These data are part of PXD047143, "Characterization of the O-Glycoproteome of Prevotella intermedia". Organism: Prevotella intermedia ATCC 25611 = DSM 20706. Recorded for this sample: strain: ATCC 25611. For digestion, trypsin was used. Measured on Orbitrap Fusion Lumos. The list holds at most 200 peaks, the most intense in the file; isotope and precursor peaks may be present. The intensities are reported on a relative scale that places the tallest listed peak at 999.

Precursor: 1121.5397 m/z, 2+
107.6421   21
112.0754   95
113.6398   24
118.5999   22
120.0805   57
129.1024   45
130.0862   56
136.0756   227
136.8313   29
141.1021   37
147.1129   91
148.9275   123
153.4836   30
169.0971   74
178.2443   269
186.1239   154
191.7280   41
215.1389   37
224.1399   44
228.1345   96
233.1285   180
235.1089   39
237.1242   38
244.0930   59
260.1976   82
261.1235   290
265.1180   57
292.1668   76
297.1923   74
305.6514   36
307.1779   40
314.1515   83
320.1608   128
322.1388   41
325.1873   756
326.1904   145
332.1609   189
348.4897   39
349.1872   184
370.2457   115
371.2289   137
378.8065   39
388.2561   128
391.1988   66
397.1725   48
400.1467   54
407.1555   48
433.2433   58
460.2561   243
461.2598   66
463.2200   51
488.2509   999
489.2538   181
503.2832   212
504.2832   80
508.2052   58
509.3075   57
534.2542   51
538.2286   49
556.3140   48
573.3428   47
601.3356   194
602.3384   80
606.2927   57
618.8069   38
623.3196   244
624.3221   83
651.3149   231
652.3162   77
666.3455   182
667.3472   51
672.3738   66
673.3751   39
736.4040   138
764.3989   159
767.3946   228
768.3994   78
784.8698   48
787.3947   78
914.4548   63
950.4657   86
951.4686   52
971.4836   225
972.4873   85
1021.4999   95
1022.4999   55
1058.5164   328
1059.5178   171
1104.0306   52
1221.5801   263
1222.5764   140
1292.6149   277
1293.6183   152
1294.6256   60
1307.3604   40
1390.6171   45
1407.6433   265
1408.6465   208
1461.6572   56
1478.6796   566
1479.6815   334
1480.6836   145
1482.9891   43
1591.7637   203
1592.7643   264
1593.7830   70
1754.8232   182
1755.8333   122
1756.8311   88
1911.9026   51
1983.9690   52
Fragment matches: {"120.0805": "imm F", "129.1024": "y1-H2O", "130.0862": "y1-NH3", "136.0756": "imm Y", "141.1021": "int PA-CO", "147.1129": "y1", "169.0971": "int PA", "228.1345": "int AK[Formyl]", "233.1285": "a2", "235.1089": "int AY", "237.1242": "int TY-CO", "244.0930": "int DQ", "260.1976": "y2", "261.1235": "b2", "265.1180": "int TY", "292.1668": "int K[Formyl]Y-CO", "314.1515": "b3-H2O", "320.1608": "int K[Formyl]Y", "322.1388": "int AYS", "325.1873": "int PAK[Formyl]", "326.1904": "int PAK[Formyl] isotope", "332.1609": "b3", "370.2457": "y3-H2O", "371.2289": "y3-NH3", "388.2561": "y3", "391.1988": "int AK[Formyl]Y", "407.1555": "int YDQ", "433.2433": "int K[Formyl]YI", "460.2561": "a4", "461.2598": "a4 isotope", "463.2200": "int YIAD", "488.2509": "b4", "489.2538": "b4 isotope", "503.2832": "y4", "504.2832": "int AK[Formyl]YI", "508.2052": "int TYDQ", "601.3356": "int PAK[Formyl]YI", "602.3384": "int PAK[Formyl]YI isotope", "623.3196": "a5", "624.3221": "a5 isotope", "651.3149": "b5", "652.3162": "b5 isotope", "666.3455": "y5", "667.3472": "y5 isotope", "672.3738": "int PAK[Formyl]YIA", "673.3751": "int PAK[Formyl]YIA isotope", "736.4040": "a6", "764.3989": "b6", "767.3946": "y6", "768.3994": "y6 isotope", "914.4548": "y7", "950.4657": "b8", "951.4686": "b8 isotope", "971.4836": "y8", "972.4873": "y8 isotope", "1021.4999": "b9", "1022.4999": "b9 isotope", "1058.5164": "y9", "1059.5178": "y9 isotope", "1221.5801": "y10", "1222.5764": "y10 isotope", "1292.6149": "y11", "1293.6183": "y11 isotope", "1294.6256": "y11 2nd isotope", "1390.6171": "y12-NH3", "1407.6433": "y12", "1408.6465": "y12 isotope", "1461.6572": "y13-NH3", "1478.6796": "y13", "1479.6815": "y13 isotope", "1480.6836": "y13 2nd isotope", "1591.7637": "y14", "1592.7643": "y14 isotope", "1754.8232": "y15", "1755.8333": "y15 isotope", "1756.8311": "y15 2nd isotope"}
Match: YPAK[Formyl]YIADAYSGFTYDQLK (0.90)
Elemental formula: C106H148N22O32
Calculated monoisotopic mass: 2241.0630 Da